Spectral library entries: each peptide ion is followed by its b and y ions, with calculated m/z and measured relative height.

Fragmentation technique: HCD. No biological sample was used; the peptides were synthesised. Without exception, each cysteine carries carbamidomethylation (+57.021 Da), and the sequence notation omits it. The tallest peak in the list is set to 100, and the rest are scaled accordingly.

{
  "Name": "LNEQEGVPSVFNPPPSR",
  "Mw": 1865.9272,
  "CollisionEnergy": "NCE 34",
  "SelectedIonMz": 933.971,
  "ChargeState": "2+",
  "peaks": [[175.119,9,"y1+"],[228.134,12,"b2+"],[357.177,6,"b3+"],[359.204,3,"y3+"],[456.257,7,"y4+"],[485.235,2,"b4+"],[553.309,38,"y5+"],[614.278,2,"b5+"],[667.352,6,"y6+"],[671.299,2,"b6+"],[770.368,1,"b7+"],[814.421,6,"y7+"],[913.489,2,"y8+"],[1000.521,3,"y9+"],[1097.574,100,"y10+"],[1196.642,3,"y11+"],[1253.664,16,"y12+"],[1382.706,7,"y13+"],[1510.765,2,"y14+"],[1639.807,1,"y15+"]]
}

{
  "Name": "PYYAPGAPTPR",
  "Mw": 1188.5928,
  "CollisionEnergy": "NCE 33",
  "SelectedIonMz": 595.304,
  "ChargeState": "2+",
  "peaks": [[175.119,9,"y1+"],[261.123,58,"b2+"],[272.172,4,"y2+"],[348.195,8,"y7++"],[424.187,31,"b3+"],[470.272,6,"y4+"],[495.224,9,"b4+"],[541.309,2,"y5+"],[598.331,7,"y6+"],[695.383,100,"y7+"],[720.335,1,"b7+"],[766.421,34,"y8+"],[929.484,58,"y9+"],[1092.547,18,"y10+"]]
}

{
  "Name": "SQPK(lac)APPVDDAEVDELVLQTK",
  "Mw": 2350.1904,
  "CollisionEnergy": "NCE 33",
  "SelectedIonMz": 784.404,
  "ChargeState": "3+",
  "peaks": [[147.113,60,"y1+"],[216.098,59,"b2+"],[248.160,39,"y2+"],[341.182,33,"b6++"],[376.219,32,"y3+"],[489.303,75,"y4+"],[513.267,32,"b4+"],[584.304,86,"b5+"],[588.372,36,"y5+"],[681.357,21,"b6+"],[701.456,35,"y6+"],[830.498,31,"y7+"],[877.478,15,"b8+"],[884.454,35,"y16++"],[945.525,100,"y8+"],[988.497,13,"b18++"],[1044.594,55,"y9+"],[1107.532,16,"b10+"],[1173.636,21,"y10+"],[1307.611,40,"b12+"]]
}